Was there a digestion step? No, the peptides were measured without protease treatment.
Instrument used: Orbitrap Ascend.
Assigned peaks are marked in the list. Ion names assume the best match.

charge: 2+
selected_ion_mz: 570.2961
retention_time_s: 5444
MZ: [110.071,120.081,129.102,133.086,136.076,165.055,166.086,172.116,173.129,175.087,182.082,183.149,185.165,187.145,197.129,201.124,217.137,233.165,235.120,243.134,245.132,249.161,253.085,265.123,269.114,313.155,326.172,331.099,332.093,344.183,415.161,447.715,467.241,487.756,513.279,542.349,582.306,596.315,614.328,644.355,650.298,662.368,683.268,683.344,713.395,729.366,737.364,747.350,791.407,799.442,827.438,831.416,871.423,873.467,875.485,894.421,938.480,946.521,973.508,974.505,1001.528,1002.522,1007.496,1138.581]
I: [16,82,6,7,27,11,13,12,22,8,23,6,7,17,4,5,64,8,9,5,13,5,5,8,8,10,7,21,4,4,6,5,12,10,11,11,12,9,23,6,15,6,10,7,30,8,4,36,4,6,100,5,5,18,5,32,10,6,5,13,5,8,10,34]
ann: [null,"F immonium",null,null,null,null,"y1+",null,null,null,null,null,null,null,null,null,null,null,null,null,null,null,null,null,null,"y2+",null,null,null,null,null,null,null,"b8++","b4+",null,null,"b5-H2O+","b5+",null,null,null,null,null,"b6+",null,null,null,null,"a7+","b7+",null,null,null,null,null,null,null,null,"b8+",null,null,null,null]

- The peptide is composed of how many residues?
  It contains 9 residues.

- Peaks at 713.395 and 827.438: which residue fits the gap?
  For a gap of 114.043, the match is asparagine (N), with residue mass 114.043.

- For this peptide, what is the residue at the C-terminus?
  Phenylalanine [F].

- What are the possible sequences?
  RQLDTVNFF [99%]